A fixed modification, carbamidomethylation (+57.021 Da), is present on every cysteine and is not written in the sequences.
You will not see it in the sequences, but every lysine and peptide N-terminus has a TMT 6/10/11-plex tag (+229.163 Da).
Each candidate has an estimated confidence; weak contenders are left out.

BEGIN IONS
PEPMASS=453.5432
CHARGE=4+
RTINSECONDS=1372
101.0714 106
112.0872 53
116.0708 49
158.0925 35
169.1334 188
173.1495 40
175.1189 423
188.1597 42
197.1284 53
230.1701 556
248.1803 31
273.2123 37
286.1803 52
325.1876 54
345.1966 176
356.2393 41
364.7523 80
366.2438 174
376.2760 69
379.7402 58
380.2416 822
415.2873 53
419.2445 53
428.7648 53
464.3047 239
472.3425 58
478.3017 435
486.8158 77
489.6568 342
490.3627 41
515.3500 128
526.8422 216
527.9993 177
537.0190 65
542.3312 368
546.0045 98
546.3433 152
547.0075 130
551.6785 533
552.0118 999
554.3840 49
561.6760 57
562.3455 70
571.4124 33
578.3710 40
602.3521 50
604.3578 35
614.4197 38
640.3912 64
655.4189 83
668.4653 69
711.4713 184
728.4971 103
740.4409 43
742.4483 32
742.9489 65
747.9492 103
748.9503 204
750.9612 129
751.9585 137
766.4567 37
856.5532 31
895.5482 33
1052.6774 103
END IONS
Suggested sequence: DGKPVQPVKR (secure)
Modifications: only the fixed ones; Formula: C73[13C]12H146N19[15N]3O20; Monoisotopic mass: 1810.1397 Da; Mass error: +2.2 ppm; Matched intensity: 52%; Bond coverage: 7 of 9; Protein's organism: Rattus norvegicus
Labelled peaks: 101.0714 imm. Q; 112.0872 imm. R-17; 158.0925 y1-17; 169.1334 internal PV-28; 175.1189 y1; 197.1284 internal PV; 230.1701 cleaved tag; 325.1876 internal PVQ; 345.1966 b1; 356.2393 y4-17(2+); 364.7523 y4(2+); 380.2416 b3(2+); 415.2873 internal GK; 428.7648 b4(2+); 478.3017 b5(2+); 489.6568 y9(3+); 515.3500 y2-17; 526.8422 y7(2+); 542.3312 b6(2+); 554.3840 internal KPV; 614.4197 y3-17; 640.3912 b8(2+); 711.4713 y4-17; 728.4971 y4; 742.4483 b3-17; 856.5532 y5; 1052.6774 y7

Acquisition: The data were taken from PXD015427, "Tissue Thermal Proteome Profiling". Organism of origin: Rattus norvegicus. Enzyme used for proteolysis: trypsin. Setup: Q Exactive, HCD.